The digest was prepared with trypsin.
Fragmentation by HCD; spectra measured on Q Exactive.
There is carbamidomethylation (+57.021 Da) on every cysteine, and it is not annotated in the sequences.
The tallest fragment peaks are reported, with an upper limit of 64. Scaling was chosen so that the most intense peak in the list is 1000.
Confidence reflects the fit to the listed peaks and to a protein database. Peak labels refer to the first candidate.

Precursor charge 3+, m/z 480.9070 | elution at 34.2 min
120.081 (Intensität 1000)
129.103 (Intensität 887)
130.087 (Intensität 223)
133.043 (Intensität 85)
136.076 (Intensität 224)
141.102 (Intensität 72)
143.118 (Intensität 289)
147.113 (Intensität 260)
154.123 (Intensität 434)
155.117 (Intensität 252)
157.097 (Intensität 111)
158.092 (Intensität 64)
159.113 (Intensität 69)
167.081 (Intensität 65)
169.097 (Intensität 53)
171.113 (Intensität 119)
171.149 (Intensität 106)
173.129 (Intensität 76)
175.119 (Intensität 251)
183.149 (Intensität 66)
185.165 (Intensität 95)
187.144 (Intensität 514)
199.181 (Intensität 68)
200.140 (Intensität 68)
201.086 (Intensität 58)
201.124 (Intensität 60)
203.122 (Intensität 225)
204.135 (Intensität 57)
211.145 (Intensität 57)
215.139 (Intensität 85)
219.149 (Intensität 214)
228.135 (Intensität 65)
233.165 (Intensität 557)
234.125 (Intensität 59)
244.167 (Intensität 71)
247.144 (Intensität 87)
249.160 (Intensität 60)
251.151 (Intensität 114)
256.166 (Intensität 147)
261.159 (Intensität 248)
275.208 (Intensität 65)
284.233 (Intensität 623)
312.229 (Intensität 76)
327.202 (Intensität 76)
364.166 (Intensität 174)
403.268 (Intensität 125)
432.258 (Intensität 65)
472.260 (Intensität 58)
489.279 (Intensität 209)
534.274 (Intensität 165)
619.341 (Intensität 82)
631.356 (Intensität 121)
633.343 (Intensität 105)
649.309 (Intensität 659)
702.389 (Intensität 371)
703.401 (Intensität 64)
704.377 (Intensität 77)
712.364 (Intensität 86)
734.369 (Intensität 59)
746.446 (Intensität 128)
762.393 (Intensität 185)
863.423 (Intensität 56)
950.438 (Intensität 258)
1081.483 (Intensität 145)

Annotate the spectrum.
* 147.113 = y1 +K
* 275.208 = y2 +K
* 403.268 = y4 +GA
* 619.341 = y6 +SE
* 734.369 = y7 +D
* 950.438 = y9 +SE
* 1081.483 = y10 +M
* 261.159 = b2 +IF
* 129.103 = y1-H2O
* 130.087 = y1-NH3
* 233.165 = a2
* 120.081 = imm F

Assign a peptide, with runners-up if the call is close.
IFVMSEDSEGAKK
Certainty: high, 99%

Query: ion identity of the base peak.
For m/z 120.081, the assignment is imm F: the immonium ion of phenylalanine.

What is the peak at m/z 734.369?
Peak at m/z 734.369, assigned y7: the last 7 residues (DSEGAKK), charge 1+.

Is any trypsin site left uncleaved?
The count is 1, after K12.

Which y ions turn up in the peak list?
y1, y2, y4, y6, y7, y9 and y10.